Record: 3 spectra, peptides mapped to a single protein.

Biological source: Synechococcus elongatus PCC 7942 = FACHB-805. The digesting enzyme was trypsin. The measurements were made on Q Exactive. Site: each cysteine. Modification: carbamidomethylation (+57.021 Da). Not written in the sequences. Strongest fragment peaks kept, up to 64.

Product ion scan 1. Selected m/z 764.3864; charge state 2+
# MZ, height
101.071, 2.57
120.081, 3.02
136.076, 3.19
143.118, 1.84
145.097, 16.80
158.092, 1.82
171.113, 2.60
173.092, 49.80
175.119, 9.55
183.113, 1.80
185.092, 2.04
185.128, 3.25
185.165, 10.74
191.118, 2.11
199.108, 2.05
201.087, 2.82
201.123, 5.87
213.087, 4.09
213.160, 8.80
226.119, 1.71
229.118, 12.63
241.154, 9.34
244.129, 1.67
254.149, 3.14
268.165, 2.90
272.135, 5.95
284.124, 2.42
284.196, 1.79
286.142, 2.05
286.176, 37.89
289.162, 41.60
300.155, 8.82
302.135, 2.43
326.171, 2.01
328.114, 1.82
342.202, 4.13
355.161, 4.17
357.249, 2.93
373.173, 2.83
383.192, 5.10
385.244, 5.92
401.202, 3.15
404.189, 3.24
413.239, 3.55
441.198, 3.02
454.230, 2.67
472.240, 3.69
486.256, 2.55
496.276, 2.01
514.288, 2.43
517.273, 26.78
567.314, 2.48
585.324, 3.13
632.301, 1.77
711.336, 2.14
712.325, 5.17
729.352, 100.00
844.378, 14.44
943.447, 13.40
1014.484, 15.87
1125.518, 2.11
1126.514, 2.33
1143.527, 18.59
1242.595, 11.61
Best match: TAIVEAVDPDLDNR (confident)
What each peak is: {"175.12": "y1", "289.16": "y2", "404.19": "y3", "517.27": "y4", "632.30": "y5", "729.35": "y6", "844.38": "y7", "943.45": "y8", "1014.48": "y9", "1143.53": "y10", "1242.60": "y11", "173.09": "b2", "286.18": "b3", "385.24": "b4", "514.29": "b5", "585.32": "b6", "158.09": "y1-NH3", "272.14": "y2-NH3", "711.34": "y6-H2O", "712.33": "y6-NH3", "1125.52": "y10-H2O", "268.17": "b3-H2O", "496.28": "b5-H2O", "567.31": "b6-H2O", "145.10": "a2", "357.25": "a4", "143.12": "internal AV-CO", "171.11": "internal AV", "185.09": "internal DP-CO", "185.13": "internal AI", "185.17": "internal IV-CO", "201.09": "internal EA", "201.12": "internal VE-CO", "213.09": "internal DP", "213.16": "internal IV", "229.12": "internal VE", "284.20": "internal AIV", "286.14": "internal AVD", "300.16": "internal VEA", "326.17": "internal PDL", "328.11": "internal DPD", "342.20": "internal IVE", "383.19": "internal AVDP", "413.24": "internal AIVE", "441.20": "internal DPDL", "1126.51": "y10-H2O 13C"}

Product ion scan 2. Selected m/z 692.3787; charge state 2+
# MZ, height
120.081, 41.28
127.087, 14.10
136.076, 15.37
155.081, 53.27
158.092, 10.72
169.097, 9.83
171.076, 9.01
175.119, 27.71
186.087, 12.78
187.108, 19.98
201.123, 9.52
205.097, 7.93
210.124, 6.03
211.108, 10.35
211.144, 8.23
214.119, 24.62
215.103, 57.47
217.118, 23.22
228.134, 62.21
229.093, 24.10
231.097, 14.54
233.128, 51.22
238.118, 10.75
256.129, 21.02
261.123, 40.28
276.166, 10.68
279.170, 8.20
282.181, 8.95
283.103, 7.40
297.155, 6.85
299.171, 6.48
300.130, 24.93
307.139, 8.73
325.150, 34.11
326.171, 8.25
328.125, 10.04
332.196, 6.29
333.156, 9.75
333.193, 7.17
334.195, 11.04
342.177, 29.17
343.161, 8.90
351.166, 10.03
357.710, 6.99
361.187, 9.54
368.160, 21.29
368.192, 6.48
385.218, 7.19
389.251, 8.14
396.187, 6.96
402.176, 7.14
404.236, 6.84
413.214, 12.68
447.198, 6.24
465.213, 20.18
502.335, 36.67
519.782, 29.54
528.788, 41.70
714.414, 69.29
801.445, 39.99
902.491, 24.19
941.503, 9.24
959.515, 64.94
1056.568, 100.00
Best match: VDLPGTSPDLITR (confident)
What each peak is: {"175.12": "y1", "276.17": "y2", "389.25": "y3", "502.34": "y4", "714.41": "y6", "357.71": "y6^2+", "801.45": "y7", "902.49": "y8", "959.52": "y9", "1056.57": "y10", "528.79": "y10^2+", "215.10": "b2", "158.09": "y1-NH3", "941.50": "y9-H2O", "519.78": "y10-H2O^2+", "187.11": "a2", "127.09": "internal PG-CO", "155.08": "internal PG", "211.14": "internal LP", "238.12": "internal PGT-H2O", "256.13": "internal PGT", "326.17": "internal DLP", "343.16": "internal PGTS"}

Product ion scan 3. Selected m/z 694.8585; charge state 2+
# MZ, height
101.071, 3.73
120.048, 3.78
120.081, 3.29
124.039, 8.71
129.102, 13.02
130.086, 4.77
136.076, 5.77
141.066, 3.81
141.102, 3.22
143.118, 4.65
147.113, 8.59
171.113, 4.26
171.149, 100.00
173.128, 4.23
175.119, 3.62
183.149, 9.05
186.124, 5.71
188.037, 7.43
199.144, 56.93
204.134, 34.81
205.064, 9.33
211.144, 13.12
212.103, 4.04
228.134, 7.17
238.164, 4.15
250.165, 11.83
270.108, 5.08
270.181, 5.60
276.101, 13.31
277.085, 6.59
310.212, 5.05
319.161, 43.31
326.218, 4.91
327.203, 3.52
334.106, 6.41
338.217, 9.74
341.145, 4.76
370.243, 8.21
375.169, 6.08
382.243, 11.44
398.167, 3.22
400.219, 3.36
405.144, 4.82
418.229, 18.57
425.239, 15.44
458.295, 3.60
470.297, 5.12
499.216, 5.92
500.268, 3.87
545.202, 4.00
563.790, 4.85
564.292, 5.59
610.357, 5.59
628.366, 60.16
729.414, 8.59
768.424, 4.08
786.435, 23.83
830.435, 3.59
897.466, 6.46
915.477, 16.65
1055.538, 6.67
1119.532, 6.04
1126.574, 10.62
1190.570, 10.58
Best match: VVAGM(ox)EGTPLVDGK (confident)
What each peak is: {"147.11": "y1", "204.13": "y2", "319.16": "y3", "418.23": "y4", "628.37": "y6", "729.41": "y7", "786.44": "y8", "915.48": "y9", "1119.53": "y11", "1190.57": "y12", "199.14": "b2", "270.18": "b3", "327.20": "b4", "129.10": "y1-H2O", "130.09": "y1-NH3", "186.12": "y2-H2O", "400.22": "y4-H2O", "610.36": "y6-H2O", "768.42": "y8-H2O", "897.47": "y9-H2O", "1055.54": "y11-CH4SO", "1126.57": "y12-CH4SO", "171.15": "a2", "143.12": "internal VA-CO", "171.11": "internal VA", "183.15": "internal PL-CO", "205.06": "internal GM(ox)", "211.14": "internal PL", "228.13": "internal VAG", "276.10": "internal AGM(ox)", "277.09": "internal M(ox)E", "310.21": "internal PLV", "334.11": "internal GM(ox)E", "375.17": "internal VAGM(ox)", "405.14": "internal AGM(ox)E", "425.24": "internal PLVD"}

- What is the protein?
  ATP-dependent zinc metalloprotease FtsH (ftsH, Q31PP7).

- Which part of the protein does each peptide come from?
  TAIVEAVDPDLDNR (69-82), VDLPGTSPDLITR (88-100), VVAGMEGTPLVDGK (414-427).

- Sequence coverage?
  Covered: 41 of 630 residues = 7%.